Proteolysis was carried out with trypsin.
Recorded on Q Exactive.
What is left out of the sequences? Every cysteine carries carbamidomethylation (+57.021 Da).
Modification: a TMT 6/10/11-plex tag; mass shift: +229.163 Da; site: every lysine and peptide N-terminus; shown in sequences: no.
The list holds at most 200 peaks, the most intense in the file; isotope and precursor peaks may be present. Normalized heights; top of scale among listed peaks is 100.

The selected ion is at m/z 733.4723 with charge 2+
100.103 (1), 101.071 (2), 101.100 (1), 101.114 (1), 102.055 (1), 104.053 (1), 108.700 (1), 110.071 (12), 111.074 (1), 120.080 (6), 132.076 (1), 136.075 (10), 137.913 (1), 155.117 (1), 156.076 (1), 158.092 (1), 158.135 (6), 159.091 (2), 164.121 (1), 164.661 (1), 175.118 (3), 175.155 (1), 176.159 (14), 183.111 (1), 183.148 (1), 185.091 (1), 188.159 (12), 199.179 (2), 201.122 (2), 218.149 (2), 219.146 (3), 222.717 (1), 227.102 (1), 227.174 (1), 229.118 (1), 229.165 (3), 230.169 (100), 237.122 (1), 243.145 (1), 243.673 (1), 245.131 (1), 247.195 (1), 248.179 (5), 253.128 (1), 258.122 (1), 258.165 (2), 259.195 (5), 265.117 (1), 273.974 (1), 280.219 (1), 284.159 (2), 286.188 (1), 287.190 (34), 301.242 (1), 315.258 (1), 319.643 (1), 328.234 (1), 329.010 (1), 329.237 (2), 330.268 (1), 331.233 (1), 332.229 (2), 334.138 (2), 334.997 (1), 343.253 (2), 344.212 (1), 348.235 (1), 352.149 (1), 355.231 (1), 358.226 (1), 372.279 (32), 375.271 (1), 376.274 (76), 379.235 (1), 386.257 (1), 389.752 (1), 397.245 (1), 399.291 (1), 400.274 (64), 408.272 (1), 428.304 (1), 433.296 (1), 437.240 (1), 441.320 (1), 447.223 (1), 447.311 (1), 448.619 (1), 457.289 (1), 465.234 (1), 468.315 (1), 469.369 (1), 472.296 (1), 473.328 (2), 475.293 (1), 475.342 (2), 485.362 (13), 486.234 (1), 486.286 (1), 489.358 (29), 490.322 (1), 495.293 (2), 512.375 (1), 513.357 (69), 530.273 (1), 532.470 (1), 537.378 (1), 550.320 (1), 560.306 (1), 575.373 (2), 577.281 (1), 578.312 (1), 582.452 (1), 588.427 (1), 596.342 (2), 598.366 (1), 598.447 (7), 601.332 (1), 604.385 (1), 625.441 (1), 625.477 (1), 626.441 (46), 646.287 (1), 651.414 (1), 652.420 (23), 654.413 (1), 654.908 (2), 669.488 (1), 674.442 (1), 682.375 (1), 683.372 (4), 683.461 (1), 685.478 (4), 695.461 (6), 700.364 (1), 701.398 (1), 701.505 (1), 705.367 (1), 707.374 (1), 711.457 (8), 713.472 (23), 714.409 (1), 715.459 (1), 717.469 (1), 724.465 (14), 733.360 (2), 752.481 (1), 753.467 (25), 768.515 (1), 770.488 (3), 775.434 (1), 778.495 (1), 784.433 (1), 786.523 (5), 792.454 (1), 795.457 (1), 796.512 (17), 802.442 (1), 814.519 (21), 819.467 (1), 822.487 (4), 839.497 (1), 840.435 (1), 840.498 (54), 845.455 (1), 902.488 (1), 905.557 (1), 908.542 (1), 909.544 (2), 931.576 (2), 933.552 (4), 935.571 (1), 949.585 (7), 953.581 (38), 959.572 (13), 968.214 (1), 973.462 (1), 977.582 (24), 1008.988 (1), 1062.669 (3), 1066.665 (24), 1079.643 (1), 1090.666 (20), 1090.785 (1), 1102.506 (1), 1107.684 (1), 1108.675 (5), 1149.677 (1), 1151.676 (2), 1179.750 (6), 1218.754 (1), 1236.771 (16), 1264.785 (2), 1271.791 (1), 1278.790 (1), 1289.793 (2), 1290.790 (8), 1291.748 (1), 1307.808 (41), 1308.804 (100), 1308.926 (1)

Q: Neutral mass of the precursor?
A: 1464.930 Da, from (m/z − 1.00728) × 2.

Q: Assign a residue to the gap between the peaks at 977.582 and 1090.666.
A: The gap equals 113.084 and corresponds to leucine or isoleucine (L/I), which has a residue mass of 113.084.

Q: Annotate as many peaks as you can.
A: cleaved tag (230.169), y_1 (376.274), b_3 (513.357), b_2 (400.274), y_5 (840.498), b_4 (626.441), y_6 (953.581), b_1 (287.190), a_2 (372.279), y_2 (489.358), y_4 (753.467), b_7 (977.582), y_7 (1066.665), b_5 (713.472), y_3 (652.420), b_6 (814.519), b_8 (1090.666), b_6-H2O (796.512), precursor-H2O 2+ (724.465), b_7-H2O (959.572), a_3 (485.362), Y immonium (136.075), a_4 (598.447), a_7 (949.585), b_5-H2O (695.461), y_8 (1179.750), a_6 (786.523), a_1 (259.195), y_5-H2O (822.487), a_5 (685.478), a_8 (1062.669), internal-STY-H2O (334.138), internal-LL-CO (199.179), internal-LS (201.122), internal-STY (352.149), internal-LL (227.174), internal-LSTY (465.234), internal-TY (265.117), y_6-H2O (935.571), internal-TY-CO (237.122), internal-LS-H2O (183.111)

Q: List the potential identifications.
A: GLLLSTYIK
Confidence in the match: very high

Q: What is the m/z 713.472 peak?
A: Ion: b_5. m/z: 713.472. Corresponds to the first 5 residues (GLLLS), charge 1+.

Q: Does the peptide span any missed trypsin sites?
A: There are none.

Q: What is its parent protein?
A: AP-2 complex subunit alpha (NEMVEDRAFT_v1g236331, A7RH33), residues 538 to 546.

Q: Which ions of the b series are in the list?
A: b1, b2, b3, b4, b5, b6, b7 and b8.